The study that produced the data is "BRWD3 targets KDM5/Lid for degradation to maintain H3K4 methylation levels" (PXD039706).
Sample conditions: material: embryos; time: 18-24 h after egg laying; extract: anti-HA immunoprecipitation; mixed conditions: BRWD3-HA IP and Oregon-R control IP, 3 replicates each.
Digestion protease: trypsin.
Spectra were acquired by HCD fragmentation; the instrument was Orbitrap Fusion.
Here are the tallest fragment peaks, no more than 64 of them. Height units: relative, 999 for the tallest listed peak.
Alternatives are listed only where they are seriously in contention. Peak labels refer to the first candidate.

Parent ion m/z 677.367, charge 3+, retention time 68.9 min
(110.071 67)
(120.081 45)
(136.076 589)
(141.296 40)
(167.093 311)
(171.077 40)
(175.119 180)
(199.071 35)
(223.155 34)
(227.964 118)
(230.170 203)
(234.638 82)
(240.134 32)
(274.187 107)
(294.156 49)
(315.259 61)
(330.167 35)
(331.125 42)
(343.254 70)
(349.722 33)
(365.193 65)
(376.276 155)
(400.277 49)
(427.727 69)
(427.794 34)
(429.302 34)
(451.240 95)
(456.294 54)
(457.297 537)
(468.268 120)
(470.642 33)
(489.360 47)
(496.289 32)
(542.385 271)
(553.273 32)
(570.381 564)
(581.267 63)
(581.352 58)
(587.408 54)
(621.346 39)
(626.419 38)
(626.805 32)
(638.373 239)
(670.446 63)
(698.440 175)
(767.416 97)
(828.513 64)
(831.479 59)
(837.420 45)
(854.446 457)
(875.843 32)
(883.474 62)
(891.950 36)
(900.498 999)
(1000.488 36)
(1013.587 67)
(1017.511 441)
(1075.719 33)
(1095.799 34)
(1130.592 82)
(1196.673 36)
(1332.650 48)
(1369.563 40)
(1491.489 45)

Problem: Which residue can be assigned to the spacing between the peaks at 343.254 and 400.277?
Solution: gap=57.023; residue=glycine (G); residue mass=57.021

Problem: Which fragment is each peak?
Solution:
y1 +R 175.119
y2 +V 274.187
y3 +H[Carbamidomethyl] 468.268
y3^2+ 234.638
y4 +L 581.352
y5 +G 638.373
y6 +E 767.416
y7 +S 854.446
y7^2+ 427.727
y8 +Y 1017.511
y9 +I 1130.592
y11 +SD 1332.650
b1 +[TMT6plex]-L 343.254
b2 +G 400.277
b3 +G 457.297
b4 +I 570.381
b5 +Q 698.440
b7 +SD 900.498
b8 +I 1013.587
y3-NH3 451.240
y5-NH3 621.346
y7-NH3 837.420
y8-NH3 1000.488
b7-NH3 883.474
a1 315.259
a3 429.302
a4 542.385
a5 670.446
internal H[Carbamidomethyl]V 294.156
internal QSD 331.125
internal GLH[Carbamidomethyl] 365.193
immonium H 110.071
immonium Y 136.076
tag ion 230.170

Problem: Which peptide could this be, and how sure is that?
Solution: [TMT6plex]-LGGIQSDIYSEGLH[Carbamidomethyl]VR (0.90)